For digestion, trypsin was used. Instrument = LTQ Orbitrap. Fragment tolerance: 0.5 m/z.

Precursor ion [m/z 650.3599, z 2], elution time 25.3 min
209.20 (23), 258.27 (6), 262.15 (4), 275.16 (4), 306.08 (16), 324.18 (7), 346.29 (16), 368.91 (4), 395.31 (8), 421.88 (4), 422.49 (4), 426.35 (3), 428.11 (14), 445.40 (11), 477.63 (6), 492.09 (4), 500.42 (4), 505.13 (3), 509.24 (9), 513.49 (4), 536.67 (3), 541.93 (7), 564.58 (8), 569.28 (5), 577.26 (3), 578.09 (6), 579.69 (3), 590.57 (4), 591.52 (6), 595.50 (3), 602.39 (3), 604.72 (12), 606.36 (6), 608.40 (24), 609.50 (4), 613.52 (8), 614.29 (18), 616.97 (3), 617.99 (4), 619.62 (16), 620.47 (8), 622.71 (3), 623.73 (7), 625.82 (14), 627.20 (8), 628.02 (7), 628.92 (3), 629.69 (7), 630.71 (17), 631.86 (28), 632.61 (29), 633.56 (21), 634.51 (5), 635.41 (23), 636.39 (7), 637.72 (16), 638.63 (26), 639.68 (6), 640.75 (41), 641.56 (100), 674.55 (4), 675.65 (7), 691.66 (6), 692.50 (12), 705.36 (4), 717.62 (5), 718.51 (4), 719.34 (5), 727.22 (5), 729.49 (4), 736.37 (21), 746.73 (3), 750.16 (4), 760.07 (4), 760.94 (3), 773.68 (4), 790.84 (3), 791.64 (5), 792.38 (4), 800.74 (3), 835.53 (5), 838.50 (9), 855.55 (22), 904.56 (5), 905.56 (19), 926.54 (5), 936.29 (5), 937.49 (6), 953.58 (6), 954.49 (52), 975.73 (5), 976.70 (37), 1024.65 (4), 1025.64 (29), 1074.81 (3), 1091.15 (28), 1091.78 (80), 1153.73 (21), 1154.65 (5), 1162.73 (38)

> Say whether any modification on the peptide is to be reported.
Yes. On the peptide: a heavy SILAC label on K12.

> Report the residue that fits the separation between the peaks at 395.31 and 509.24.
The two peaks differ by 113.93; this matches asparagine (N), residue mass 114.04.

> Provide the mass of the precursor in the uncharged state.
1298.705 Da. Working: subtract the proton mass 1.00728 from the m/z, then multiply by 2.

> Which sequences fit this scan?
HADANVQLVAQK[+6.0201] - 99%

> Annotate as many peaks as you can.
564.58 [y5]; 692.50 [y6]; 791.64 [y7]; 905.56 [y8]; 976.70 [y9]; 1091.78 [y10]; 1162.73 [y11]; 209.20 [b2]; 324.18 [b3]; 395.31 [b4]; 509.24 [b5]; 608.40 [b6]; 736.37 [b7]; 674.55 [y6-H2O]; 306.08 [b3-H2O]; 719.34 [b7-NH3]; 641.56 [p-H2O++]; 609.50 [b6 iso1]

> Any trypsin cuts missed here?
The peptide contains none.

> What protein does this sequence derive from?
Protein SYG1 (SYG1, P40528), residues 314 to 325.

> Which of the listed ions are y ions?
y5, y6, y7, y8, y9, y10 and y11.